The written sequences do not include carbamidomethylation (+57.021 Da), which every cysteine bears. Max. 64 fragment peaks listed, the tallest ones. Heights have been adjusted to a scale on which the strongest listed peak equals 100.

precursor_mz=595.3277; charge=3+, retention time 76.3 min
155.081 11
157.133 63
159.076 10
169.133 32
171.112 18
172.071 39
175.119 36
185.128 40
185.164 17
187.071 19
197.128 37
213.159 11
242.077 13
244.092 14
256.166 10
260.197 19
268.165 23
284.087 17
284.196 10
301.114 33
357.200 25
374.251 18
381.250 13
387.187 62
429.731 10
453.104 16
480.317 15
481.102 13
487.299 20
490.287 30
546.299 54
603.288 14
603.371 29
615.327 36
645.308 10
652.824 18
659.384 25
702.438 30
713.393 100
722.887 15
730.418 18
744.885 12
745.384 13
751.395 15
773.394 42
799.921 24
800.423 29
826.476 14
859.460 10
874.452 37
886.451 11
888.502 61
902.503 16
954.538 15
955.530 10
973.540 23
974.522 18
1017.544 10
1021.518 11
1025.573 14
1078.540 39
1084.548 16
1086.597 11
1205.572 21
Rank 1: VPVALVGSSDEALGDAKR
Posterior probability: 90%
Calculated mass: 1782.9476 Da
Precursor mass error: +7.7 ppm
Taxon: Ruegeria pomeroyi
Precursor neutral mass: 1782.961 Da
Order not shown by the fragments: V1-P2, A4-L5, G7-D10, G14-D15, A16-K17
Labelled peaks:
- a2, 169.13
- y1, 175.12
- b2, 197.13
- internal GDA, 244.09
- internal PVA, 268.17
- internal VAL, 284.20
- y7-NH3^2, 357.20
- y3, 374.25
- internal PVAL, 381.25
- b5, 480.32
- y5, 546.30
- y12^2, 603.29
- y13^2, 652.82
- y6, 659.38
- y7-NH3, 713.39
- y7, 730.42
- y15^2, 744.89
- y15^2 iso1, 745.38
- y8, 859.46
- y12, 1205.57
Apparently also in the isolation window: NGEGEVLTELK, charge 2, m/z 594.81; its peaks: b2 172.07, y2 260.20, b3 301.11, y4 490.29, y5 603.37, y6 702.44, y8 888.50, y9 1017.54

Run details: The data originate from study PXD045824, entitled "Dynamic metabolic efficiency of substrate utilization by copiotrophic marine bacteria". The study's record names Alteromonas macleodii and Ruegeria pomeroyi DSS-3. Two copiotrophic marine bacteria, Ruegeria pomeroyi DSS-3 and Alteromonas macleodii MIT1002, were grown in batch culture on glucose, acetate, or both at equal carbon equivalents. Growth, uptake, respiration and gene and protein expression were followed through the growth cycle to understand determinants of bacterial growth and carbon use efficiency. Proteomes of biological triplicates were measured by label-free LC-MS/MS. Experimental condition: strain: DSS-3; material: cells; medium: acetate. The digestion used trypsin. Spectrometer: Orbitrap Fusion.